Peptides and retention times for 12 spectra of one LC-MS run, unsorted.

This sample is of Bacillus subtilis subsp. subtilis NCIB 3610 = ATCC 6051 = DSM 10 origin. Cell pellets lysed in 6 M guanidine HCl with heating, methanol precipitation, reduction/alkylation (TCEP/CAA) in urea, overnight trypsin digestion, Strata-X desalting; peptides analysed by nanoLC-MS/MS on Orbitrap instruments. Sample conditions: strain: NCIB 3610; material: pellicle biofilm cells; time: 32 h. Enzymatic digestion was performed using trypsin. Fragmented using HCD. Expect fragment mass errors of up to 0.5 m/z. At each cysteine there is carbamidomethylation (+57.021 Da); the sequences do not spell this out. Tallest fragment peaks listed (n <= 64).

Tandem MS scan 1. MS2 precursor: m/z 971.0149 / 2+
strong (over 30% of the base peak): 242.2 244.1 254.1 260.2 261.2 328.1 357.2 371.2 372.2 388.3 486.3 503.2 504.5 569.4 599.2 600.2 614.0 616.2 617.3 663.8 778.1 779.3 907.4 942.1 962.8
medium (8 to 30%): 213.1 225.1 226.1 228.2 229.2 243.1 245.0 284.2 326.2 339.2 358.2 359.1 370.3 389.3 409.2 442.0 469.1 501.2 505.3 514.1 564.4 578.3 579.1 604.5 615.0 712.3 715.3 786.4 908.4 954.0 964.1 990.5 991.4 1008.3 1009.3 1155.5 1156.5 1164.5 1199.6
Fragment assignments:
y2-H2O: 242.2
b2: 254.1
y2: 260.2
y3-H2O: 370.3
y3: 388.3
y3 isotope: 389.3
y4: 503.2
b10++: 614.0
y5: 616.2
y6: 715.3
y7: 786.4
b7: 907.4
b7 isotope: 908.4
b8-H2O: 990.5
b8-NH3: 991.4
b8: 1008.3
b9: 1155.5
Interpretation: RPFVYDETFAVLDQLK
Estimated confidence: almost certain, 99%
Other candidates: -
tR = 55.6 min

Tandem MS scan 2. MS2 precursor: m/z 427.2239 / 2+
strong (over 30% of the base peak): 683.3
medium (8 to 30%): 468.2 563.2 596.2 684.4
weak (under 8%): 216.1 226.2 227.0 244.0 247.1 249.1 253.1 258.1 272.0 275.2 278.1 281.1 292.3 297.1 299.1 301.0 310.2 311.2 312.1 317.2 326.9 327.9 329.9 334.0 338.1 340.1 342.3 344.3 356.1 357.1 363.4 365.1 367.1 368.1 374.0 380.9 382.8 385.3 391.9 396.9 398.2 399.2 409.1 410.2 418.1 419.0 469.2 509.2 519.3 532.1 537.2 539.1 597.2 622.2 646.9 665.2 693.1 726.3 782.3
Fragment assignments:
b3: 258.1
y2: 310.2
y3: 367.1
p-H2O++: 418.1
y4: 468.2
y6: 596.2
y6 isotope: 597.2
y7-H2O: 665.2
y7: 683.3
y7 isotope: 684.4
Interpretation: AVSGATGYK
Estimated confidence: almost certain, 99%
Other candidates: -
tR = 16.6 min

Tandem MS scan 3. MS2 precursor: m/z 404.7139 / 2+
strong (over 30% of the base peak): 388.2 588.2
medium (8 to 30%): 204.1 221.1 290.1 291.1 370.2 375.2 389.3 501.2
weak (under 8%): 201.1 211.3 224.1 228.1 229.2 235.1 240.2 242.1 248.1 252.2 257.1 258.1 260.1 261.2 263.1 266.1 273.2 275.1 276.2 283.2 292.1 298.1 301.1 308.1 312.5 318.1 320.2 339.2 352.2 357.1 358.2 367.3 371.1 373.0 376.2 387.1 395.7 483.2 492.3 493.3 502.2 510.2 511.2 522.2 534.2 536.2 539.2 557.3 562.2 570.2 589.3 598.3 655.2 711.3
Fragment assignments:
y2: 204.1
b2: 221.1
y3-H2O: 273.2
b3-H2O: 290.1
y3: 291.1
b3: 308.1
y4-H2O: 370.2
y4-H2O isotope: 371.1
y4: 388.2
y4 isotope: 389.3
p-H2O++: 395.7
y5 or b5-NH3: 501.2
y6: 588.2
y6 isotope: 589.3
Interpretation: GYSLPSGK
Estimated confidence: almost certain, 99%
Other candidates: -
tR = 23.4 min

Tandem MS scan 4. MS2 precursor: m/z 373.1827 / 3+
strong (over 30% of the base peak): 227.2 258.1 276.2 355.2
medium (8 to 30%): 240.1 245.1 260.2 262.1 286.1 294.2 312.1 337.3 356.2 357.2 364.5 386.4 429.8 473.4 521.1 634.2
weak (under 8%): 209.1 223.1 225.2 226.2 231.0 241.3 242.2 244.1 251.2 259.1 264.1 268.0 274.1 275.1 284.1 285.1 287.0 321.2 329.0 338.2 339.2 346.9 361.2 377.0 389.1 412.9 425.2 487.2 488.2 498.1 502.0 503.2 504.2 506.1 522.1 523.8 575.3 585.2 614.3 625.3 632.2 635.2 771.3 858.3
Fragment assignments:
y2-H2O: 244.1
y2-NH3: 245.1
y6+++: 258.1
b3: 260.2
y2: 262.1
y3: 361.2
y6++: 386.4
y7++: 429.8
y8++: 473.4
y4-H2O: 503.2
y4: 521.1
y4 isotope: 522.1
y9++: 523.8
y5: 634.2
y5 isotope: 635.2
y6: 771.3
y7: 858.3
Interpretation: ATSSHICVDK
Estimated confidence: almost certain, 99%
Other candidates: -
tR = 17.3 min

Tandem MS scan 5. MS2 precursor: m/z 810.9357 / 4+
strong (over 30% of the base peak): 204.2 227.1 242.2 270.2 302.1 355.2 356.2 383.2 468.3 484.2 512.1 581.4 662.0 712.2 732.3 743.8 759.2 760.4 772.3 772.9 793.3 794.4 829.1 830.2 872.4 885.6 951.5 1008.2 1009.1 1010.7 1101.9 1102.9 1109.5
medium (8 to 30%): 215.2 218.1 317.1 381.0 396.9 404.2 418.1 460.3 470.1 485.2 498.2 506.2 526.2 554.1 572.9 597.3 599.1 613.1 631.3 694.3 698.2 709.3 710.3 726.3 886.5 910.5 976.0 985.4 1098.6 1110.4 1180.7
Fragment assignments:
b2: 227.1
b3: 355.2
y3: 404.2
b4: 468.3
b5: 581.4
b6: 709.3
y6: 759.2
b15++: 793.3
y14++: 829.1
y7: 872.4
y15++: 885.6
y8: 985.4
y9: 1098.6
y19++: 1101.9
y21++: 1180.7
Interpretation: ILQLLQTASAGEDMLIGQMELLLPEEKEK
Estimated confidence: almost certain, 99%
Other candidates: -
tR = 73.2 min

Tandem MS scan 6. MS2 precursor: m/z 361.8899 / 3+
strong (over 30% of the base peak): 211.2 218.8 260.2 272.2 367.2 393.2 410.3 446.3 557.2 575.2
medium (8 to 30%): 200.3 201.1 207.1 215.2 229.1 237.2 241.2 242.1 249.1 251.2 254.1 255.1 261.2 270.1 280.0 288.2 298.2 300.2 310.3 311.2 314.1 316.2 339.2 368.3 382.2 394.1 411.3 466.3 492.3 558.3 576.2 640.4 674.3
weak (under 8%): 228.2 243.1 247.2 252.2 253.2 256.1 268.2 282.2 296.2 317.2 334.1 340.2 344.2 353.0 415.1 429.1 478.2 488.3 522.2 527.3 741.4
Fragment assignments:
y2-H2O: 242.1
b5++: 255.1
y2: 260.2
y4++: 288.2
b4: 410.3
b4 isotope: 411.3
y3: 446.3
y4: 575.2
y4 isotope: 576.2
y5: 674.3
Interpretation: AKPIVEWLK
Estimated confidence: almost certain, 99%
Other candidates: -
tR = 38.6 min

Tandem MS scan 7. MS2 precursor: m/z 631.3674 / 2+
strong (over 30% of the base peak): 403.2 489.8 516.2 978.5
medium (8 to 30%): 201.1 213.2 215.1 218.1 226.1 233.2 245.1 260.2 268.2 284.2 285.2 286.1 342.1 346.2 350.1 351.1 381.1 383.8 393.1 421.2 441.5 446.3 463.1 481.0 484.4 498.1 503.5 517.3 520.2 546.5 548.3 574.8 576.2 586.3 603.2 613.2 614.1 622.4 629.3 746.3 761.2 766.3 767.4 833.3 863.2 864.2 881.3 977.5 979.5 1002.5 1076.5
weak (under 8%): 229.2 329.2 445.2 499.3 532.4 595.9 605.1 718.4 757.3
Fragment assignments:
y2: 218.1
b3: 284.2
y3-NH3: 329.2
y3: 346.2
b4: 381.1
y7++: 383.8
y4: 403.2
y9++: 489.8
y5: 516.2
y5 isotope: 517.3
y11++: 574.8
p-H2O++: 622.4
y6: 629.3
a7: 718.4
b7: 746.3
y7: 766.3
y7 isotope: 767.4
y8: 881.3
y9: 978.5
y9 isotope: 979.5
Interpretation: LGLPDHIIGQAK
Estimated confidence: almost certain, 99%
Other candidates: -
tR = 36.9 min

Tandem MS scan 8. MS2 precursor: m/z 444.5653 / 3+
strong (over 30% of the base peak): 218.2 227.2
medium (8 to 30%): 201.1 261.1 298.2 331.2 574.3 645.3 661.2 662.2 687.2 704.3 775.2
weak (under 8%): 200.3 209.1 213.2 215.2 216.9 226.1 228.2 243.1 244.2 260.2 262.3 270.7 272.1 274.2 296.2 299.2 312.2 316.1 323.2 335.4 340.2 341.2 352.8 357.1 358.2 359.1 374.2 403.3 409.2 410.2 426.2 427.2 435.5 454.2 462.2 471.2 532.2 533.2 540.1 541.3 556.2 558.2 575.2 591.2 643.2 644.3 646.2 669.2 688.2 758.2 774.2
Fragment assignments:
b4-H2O++: 227.2
y2: 261.1
y6++: 323.2
b3: 358.2
y3: 374.2
b4-NH3: 454.2
b4: 471.2
y5-H2O: 556.2
b5: 558.2
y5: 574.3
y5 isotope: 575.2
y6: 645.3
y6 isotope: 646.2
b6: 687.2
b6 isotope: 688.2
Interpretation: KNDLSEAEAINK
Estimated confidence: almost certain, 99%
Other candidates: -
tR = 22.4 min

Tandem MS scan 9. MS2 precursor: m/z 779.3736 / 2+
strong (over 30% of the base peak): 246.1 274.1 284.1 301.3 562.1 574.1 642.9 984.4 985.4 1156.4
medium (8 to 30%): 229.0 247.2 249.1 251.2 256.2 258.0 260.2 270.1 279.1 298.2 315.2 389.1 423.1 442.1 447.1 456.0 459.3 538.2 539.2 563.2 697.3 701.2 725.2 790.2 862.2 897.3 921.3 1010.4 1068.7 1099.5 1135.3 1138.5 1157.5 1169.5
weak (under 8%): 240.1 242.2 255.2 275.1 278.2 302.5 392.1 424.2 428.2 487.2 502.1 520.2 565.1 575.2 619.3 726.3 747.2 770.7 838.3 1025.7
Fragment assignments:
y2-H2O: 242.2
a2: 246.1
b2-H2O: 256.2
y2: 260.2
b2: 274.1
y3: 423.1
y3 isotope: 424.2
b4-NH3: 442.1
b4: 459.3
y4-H2O: 520.2
y4: 538.2
y4 isotope: 539.2
b5: 574.1
b5 isotope: 575.2
y10++: 642.9
y5: 701.2
y7: 984.4
y7 isotope: 985.4
y8: 1099.5
b9: 1135.3
y9-H2O: 1138.5
y9: 1156.4
y9 isotope: 1157.5
Interpretation: SWKGDPWYDYLK
Estimated confidence: almost certain, 99%
Other candidates: -
tR = 44.7 min

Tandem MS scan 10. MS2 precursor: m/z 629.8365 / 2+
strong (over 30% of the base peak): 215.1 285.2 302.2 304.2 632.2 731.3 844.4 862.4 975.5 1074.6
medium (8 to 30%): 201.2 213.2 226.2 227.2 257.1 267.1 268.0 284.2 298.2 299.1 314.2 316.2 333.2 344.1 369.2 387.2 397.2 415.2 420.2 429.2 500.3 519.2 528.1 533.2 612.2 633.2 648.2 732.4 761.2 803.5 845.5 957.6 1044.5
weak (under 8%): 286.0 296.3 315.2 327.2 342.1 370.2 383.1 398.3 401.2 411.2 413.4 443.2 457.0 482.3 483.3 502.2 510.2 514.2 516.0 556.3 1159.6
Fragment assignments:
b2: 215.1
b3: 302.2
y2: 304.2
a4: 387.2
b4-H2O: 397.2
y3-H2O: 401.2
b4: 415.2
a5: 500.3
b5-H2O: 510.2
b5: 528.1
y4: 533.2
y5: 632.2
y5 isotope: 633.2
y6: 731.3
y6 isotope: 732.4
y7: 844.4
y7 isotope: 845.5
y8: 957.6
y9: 1044.5
y10: 1159.6
Interpretation: VDSLLVVNDER
Estimated confidence: almost certain, 99%
Other candidates: -
tR = 36.9 min

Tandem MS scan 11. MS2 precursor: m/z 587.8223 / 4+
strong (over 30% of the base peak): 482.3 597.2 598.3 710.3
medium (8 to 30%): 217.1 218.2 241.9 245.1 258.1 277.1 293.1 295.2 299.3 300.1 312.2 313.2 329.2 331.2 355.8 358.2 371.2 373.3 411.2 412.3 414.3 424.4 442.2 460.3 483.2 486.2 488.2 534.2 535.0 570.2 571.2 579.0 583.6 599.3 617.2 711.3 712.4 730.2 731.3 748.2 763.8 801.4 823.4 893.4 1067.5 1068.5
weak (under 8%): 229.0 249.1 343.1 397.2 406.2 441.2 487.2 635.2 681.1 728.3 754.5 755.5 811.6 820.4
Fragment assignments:
y5++: 299.3
y2: 312.2
a3: 331.2
y6++: 355.8
y3: 411.2
y3 isotope: 412.3
y4: 482.3
y4 isotope: 483.2
b4-H2O: 488.2
y9++: 534.2
p-H2O++++: 583.6
y5: 597.2
b5: 635.2
y6: 710.3
y6 isotope: 711.3
b12-H2O++: 754.5
b12++: 763.8
b13++: 820.4
y7: 823.4
b7-H2O: 893.4
y9: 1067.5
Interpretation: ETKFELYELKPFIIDAVHR
Estimated confidence: almost certain, 99%
Other candidates: -
tR = 51.4 min

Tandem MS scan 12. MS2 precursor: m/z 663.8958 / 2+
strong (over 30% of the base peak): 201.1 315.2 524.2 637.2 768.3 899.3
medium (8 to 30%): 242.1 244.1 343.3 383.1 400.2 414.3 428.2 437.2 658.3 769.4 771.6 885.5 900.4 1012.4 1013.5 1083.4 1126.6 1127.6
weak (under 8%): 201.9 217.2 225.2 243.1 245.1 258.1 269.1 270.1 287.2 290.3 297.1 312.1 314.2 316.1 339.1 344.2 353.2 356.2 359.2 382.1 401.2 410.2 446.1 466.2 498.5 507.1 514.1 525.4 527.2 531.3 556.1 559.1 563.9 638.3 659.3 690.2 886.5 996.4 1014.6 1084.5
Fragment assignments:
b2: 201.1
b3: 314.2
y3: 343.3
y4: 414.3
y5: 527.2
y10++: 563.9
y6: 658.3
y6 isotope: 659.3
y7: 771.6
y8: 885.5
y8 isotope: 886.5
y9: 1013.5
y9 isotope: 1014.6
y10: 1126.6
y10 isotope: 1127.6
Interpretation: TVLQNIMLAPVK
Estimated confidence: almost certain, 98%
Other candidates: -
tR = 50.3 min